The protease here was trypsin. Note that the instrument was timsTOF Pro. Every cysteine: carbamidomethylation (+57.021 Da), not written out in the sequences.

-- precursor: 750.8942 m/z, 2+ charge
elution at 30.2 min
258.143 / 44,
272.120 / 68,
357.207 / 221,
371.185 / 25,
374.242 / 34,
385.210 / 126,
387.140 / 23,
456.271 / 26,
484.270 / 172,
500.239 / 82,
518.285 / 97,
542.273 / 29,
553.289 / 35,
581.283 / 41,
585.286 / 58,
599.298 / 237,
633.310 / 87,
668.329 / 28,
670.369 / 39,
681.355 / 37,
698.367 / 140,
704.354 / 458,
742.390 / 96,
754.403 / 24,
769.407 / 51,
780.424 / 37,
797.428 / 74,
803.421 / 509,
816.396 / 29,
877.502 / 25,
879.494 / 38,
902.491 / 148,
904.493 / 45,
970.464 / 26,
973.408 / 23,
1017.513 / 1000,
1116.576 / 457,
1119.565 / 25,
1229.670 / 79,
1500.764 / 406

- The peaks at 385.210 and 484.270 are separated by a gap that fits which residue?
  Difference 99.060, in line with valine (V) (residue mass 99.068).

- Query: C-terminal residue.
  Lysine (K).

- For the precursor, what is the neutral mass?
  The expression (m/z − 1.00728) × 2 evaluates to 1499.774 Da.

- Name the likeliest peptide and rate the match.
  1. VGDIVDVVADGSVQK, high

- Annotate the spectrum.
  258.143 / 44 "y2-NH3",
272.120 / 68 "b3",
357.207 / 221 "y3-NH3",
371.185 / 25 "?",
374.242 / 34 "y3",
385.210 / 126 "b4",
387.140 / 23 "?",
456.271 / 26 "?",
484.270 / 172 "b5",
500.239 / 82 "?",
518.285 / 97 "y5",
542.273 / 29 "?",
553.289 / 35 "?",
581.283 / 41 "b6-H2O",
585.286 / 58 "?",
599.298 / 237 "b6",
633.310 / 87 "y6",
668.329 / 28 "?",
670.369 / 39 "a7",
681.355 / 37 "?",
698.367 / 140 "b7",
704.354 / 458 "y7",
742.390 / 96 "precursor-NH3++",
754.403 / 24 "?",
769.407 / 51 "?",
780.424 / 37 "?",
797.428 / 74 "b8",
803.421 / 509 "y8",
816.396 / 29 "?",
877.502 / 25 "?",
879.494 / 38 "?",
902.491 / 148 "y9",
904.493 / 45 "?",
970.464 / 26 "?",
973.408 / 23 "?",
1017.513 / 1000 "y10",
1116.576 / 457 "y11",
1119.565 / 25 "?",
1229.670 / 79 "y12",
1500.764 / 406 "?"

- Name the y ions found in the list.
  y3, y5, y6, y7, y8, y9, y10, y11 and y12.

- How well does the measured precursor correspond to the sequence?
  The calculated m/z is 750.8988, so the error is -6.2 ppm.

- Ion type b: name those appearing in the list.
  b3, b4, b5, b6, b7 and b8.